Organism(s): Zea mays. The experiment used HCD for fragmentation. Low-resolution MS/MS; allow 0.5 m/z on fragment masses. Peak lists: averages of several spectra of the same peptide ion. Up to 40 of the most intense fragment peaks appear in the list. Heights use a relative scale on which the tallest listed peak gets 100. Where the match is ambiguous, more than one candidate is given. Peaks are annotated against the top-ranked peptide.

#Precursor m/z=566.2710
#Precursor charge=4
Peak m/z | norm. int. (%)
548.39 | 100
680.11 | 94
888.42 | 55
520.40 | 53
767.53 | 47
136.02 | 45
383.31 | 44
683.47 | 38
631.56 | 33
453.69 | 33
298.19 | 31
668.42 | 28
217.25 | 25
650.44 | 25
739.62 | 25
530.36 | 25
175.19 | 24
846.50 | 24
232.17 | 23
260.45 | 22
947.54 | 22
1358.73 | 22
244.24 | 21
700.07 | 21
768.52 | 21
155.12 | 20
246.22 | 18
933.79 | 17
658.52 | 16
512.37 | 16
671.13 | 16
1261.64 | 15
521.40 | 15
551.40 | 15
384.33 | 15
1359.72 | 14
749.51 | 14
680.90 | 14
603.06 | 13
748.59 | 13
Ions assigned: 136.02 [imm(Y)], 175.19 [y1], 246.22 [y2], 298.19 [b2], 383.31 [y3], 453.69 [y12^3], 520.40 [y4], 521.40 [y4 M+1], 551.40 [b5-18], 603.06 [y10^2], 631.56 [y11^2], 650.44 [b6-18], 658.52 [b13^2], 668.42 [b6], 671.13 [y12-18^2], 680.11 [y12^2], 683.47 [y5], 700.07 [b14-18^2], 748.59 [y13^2], 749.51 [b7-18], 767.53 [b7], 768.52 [b7 M+1], 846.50 [y6], 933.79 [y17^2], 947.54 [y7], 1261.64 [y11], 1358.73 [y12], 1359.72 [y12 M+1]
ID: HC(cam)VATVVHPGGAETYYHHAR - very high
Theoretical neutral mass: 2261.0549 Da; Bond coverage: 14 of 19; Order taken from the database: H1-C2, A4-V6, G11-E13